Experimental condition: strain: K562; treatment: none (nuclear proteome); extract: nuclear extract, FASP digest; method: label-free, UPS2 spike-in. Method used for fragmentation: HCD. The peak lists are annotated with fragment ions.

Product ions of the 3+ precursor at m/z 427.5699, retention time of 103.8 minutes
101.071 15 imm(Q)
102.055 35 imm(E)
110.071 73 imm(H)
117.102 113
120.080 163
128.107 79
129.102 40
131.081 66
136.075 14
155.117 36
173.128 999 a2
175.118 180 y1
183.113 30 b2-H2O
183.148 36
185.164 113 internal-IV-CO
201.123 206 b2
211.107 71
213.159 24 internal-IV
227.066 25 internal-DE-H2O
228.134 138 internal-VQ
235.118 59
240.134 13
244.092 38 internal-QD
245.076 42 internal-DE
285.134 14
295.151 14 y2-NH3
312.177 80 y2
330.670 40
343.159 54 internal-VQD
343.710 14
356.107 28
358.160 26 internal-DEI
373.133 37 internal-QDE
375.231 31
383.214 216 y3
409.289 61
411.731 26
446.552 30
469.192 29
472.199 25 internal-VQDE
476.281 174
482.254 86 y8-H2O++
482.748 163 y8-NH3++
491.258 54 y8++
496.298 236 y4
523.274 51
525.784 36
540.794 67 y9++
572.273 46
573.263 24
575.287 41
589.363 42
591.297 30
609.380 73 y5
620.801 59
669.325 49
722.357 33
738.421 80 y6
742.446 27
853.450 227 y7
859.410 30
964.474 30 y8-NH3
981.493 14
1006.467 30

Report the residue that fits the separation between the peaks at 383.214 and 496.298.
Peak-to-peak difference 113.084; matches leucine or isoleucine (L/I), residue mass 113.084.

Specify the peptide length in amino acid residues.
A total of 11 residues.

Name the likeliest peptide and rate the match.
SIVQDEILAHR
Probability: 0.99

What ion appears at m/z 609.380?
Peak m/z 609.380 -> y5: the last 5 residues (ILAHR), charge 1+.

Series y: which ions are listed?
y1, y2, y3, y4, y5, y6, y7, y8 and y9.

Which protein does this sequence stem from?
DNA-directed RNA polymerases I and III subunit RPAC1 (POLR1C, O15160), residues 99 to 109.